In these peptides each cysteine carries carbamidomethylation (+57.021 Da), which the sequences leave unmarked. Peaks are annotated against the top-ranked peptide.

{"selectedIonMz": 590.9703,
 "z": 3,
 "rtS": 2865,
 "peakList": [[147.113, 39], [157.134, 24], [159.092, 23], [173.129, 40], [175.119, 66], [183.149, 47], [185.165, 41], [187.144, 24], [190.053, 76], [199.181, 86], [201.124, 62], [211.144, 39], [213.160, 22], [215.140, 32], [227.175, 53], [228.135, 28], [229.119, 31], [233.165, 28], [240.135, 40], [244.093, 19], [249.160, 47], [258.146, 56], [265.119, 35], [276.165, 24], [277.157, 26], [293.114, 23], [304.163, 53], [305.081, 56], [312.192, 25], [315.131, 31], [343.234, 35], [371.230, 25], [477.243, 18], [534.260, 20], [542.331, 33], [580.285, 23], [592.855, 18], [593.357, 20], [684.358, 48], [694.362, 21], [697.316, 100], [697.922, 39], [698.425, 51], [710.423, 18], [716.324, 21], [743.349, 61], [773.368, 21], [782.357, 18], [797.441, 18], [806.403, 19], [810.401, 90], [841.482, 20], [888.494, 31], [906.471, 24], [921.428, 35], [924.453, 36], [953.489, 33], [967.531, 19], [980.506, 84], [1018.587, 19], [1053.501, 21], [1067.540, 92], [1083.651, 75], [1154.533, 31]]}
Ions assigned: 175.119 -> y1, 304.163 -> y2, 694.362 -> y5, 924.453 -> y7, 1053.501 -> y8, 1154.533 -> y9, 716.324 -> y11++, 227.175 -> b2, 199.181 -> a2
Best candidate: LLLNYTETEFKDER (very strong)
Monoisotopic mass: 1769.8836 Da
Mass error: +3.1 ppm
Share of listed intensity explained: 16%
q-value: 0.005
Measured neutral mass: 1769.889 Da
Order taken from the database: N4-Y5, T8-E9, F10-D12

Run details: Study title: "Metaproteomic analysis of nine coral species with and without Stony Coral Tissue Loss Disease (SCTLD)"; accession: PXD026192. The sample: organism: Pseudodiploria clivosa; material: coral nubbin (tissue with skeleton). Peptides were produced with trypsin as the protease. The instrument in this experiment was Orbitrap Fusion Lumos.